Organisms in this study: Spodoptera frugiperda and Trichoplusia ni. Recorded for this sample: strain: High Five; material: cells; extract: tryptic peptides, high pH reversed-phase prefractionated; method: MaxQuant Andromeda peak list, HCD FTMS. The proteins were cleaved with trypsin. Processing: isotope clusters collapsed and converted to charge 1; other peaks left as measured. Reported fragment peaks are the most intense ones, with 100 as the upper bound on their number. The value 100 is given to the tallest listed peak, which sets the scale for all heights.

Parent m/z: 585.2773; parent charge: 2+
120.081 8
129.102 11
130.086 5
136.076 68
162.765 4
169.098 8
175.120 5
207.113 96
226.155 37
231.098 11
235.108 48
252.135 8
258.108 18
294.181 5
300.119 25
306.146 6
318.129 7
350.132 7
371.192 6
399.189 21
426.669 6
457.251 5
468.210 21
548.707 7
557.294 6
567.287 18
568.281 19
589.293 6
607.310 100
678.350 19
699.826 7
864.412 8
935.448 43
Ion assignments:
y5	607.310
y6 +A	678.350
y8 +DA	864.412
y9 +A	935.448
b2 +AY	235.108
b3 +A	306.146
y5-H2O	589.293
a2	207.113
internal AP	169.098
internal PK	226.155
internal ADA	258.108
imm(F)	120.081
imm(Y)	136.076
Top candidate: AYADAAPKTDF, 90%
Chemical formula: C53H76N12O18
Theoretical neutral mass: 1168.5401 Da
Mass error: -0.0 ppm
Explained intensity: 70%
Backbone bonds with an ion: 4 of 10
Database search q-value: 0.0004
Protein's organism: Trichoplusia ni
Neutral mass: 1168.540 Da
Order not shown by the fragments: A1-Y2, D4-A5, P7-F11